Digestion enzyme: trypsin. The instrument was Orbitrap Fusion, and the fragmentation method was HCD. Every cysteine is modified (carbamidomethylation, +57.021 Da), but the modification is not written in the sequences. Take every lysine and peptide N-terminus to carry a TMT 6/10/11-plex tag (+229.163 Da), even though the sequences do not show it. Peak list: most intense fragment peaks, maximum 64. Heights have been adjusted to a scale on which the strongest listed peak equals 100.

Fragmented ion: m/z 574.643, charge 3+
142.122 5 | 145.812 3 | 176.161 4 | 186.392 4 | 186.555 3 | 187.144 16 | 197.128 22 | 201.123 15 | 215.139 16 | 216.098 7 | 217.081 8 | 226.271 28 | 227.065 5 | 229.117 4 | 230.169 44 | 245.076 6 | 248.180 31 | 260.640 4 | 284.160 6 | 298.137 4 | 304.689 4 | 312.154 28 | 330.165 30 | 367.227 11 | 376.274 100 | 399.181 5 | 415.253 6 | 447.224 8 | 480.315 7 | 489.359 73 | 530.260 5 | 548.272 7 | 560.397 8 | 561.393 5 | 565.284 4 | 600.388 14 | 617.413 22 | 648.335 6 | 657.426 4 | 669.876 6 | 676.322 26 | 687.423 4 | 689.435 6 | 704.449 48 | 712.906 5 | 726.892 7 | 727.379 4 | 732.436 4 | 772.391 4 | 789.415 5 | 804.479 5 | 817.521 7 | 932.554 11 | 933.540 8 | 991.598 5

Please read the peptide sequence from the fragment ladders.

Since the precursor at m/z 574.643 has charge 3+, its neutral mass is 1720.907 Da.

y series read C-terminus first; origin at water plus a proton (19.018):
y1 376.274: +357.256 = K(+229.16)
y2 489.359: +113.085 = L/I
y3 560.397: +71.038 = A
y4 689.435: +129.038 = E
y5 804.479: +115.044 = D
Subtract the last y ion from the whole peptide (MH+): 917.44 = a gap of unknown composition

Starting from a proton (1.007), the b series reads from the N-terminus:
b2 447.224: +446.217 = a mass that would fit C(+57.02) + G, after taking off the terminal +229.16
b3 548.272: +101.048 = T
b4 676.322: +128.050 = Q
b5 789.415: +113.093 = L/I

Across the two ladders, b 789.415 to the complement of y 804.479: 129.03 = E

That gives <gap 446.217>TQLEDEALK; these steps do not settle the rest. I and L are not distinguished.

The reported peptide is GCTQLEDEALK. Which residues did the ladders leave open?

446.217 = [+229.1629]-GC[+57.0215] (calculated 446.215)
Calculated mass 1720.907 Da; observed 1720.907 Da.

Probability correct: 99%
Peak assignments: 376.274 [y1]; 489.359 [y2]; 230.169 [tag ion]; 676.322 [b4]; 447.224 [b2]; 560.397 [y3]; 548.272 [b3]; 648.335 [a4]; 689.435 [y4]; 530.260 [b3-H2O]; 804.479 [y5]; 789.415 [b5]; 772.391 [b5-NH3]